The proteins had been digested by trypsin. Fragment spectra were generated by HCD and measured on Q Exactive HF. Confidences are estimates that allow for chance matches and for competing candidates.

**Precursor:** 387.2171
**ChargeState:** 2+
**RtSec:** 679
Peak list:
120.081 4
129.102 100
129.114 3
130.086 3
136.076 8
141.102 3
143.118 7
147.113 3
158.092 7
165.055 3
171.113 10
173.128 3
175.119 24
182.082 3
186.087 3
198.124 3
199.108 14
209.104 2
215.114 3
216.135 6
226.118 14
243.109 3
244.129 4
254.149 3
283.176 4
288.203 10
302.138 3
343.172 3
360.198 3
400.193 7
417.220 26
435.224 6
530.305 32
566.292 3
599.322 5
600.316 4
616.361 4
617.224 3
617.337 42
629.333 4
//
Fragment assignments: a1 (129.102), y6 (617.337), y5 (530.305), y4 (417.220), y1 (175.119), b2-H2O (226.118), internal LG (171.113), internal LG-CO (143.118), y1-NH3 (158.092), y4-NH3 (400.193), a2 (216.135), b2 (244.129), y6-NH3 (600.316), internal GQ (186.087), y3 (360.198), imm(R) (129.114), y3-NH3 (343.172), internal GGQ (243.109)
Rank 1: [Carbamidomethyl]-VSLGGQR (0.90)
Monoisotopic mass: 772.4192 Da | Bond coverage: 5 of 6 | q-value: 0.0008 | Measured neutral mass: 772.420 Da